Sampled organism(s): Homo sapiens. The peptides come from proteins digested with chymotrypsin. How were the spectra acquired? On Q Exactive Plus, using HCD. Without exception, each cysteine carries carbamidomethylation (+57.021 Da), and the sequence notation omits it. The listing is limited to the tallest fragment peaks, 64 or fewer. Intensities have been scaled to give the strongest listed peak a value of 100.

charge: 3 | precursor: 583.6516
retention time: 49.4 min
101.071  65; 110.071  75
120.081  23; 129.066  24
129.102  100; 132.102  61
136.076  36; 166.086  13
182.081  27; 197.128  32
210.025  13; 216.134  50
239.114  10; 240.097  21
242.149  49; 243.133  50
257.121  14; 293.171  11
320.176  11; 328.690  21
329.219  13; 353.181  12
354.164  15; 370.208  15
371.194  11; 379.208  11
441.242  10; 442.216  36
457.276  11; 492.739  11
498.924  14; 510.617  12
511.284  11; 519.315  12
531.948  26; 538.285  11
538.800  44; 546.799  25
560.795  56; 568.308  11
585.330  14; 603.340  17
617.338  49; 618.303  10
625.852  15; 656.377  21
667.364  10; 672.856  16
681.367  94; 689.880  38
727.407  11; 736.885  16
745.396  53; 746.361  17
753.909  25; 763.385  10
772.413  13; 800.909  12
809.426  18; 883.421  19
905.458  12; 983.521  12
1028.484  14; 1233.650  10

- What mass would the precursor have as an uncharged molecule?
  The expression (m/z − 1.00728) × 3 evaluates to 1747.933 Da.

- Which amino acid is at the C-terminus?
  L/I, leucine or isoleucine.

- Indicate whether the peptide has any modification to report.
  No reportable modification.

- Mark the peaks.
  b12++ at 681.367; H immonium at 110.071; Q immonium at 101.071; y1 at 132.102; b10++ at 560.795; b13++ at 745.396; b2 at 216.134; y2-NH3 at 243.133; y2-H2O at 242.149; b11++ at 617.338; b6 at 656.377; b6++ at 328.690; b14++ at 809.426; b13-NH3++ at 736.885; b12-NH3++ at 672.856; y3-H2O at 370.208; b5 at 585.330; b3 at 329.219; b9 at 983.521; b14-NH3++ at 800.909; b6-NH3++ at 320.176; b5-NH3 at 568.308; int. QHI at 379.208; b4 at 457.276; b5++ at 293.171; y3-NH3 at 371.194; b7 at 727.407; int. LQQA at 441.242

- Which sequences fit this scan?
  SKLQQAAQQHIQQQL
Certainty: confident
Other contenders: -

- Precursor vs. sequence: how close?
  The mass error is 0.0 ppm, as the calculated m/z is 583.6516.

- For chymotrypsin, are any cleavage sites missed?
  1, namely after L3.